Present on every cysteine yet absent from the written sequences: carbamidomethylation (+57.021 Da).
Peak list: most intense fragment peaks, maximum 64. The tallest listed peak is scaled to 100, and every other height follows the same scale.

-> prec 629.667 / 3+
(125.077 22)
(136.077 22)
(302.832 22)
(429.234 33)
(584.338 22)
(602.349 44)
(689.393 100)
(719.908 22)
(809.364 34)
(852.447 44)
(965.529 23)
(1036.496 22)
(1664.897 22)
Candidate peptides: {"AASTYSLDILYSGSGILR": "60%", "none of these": "40%"}
Assigned peaks: {"136.08": "Imm-Y", "429.23": "int(SLDI)", "689.39": "y7", "809.36": "b8", "852.45": "y8", "965.53": "y9"}

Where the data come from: In terms of species, the sample is from Mus musculus. Proteins were subjected to digestion with trypsin. The instrument in this experiment was TripleTOF 5600.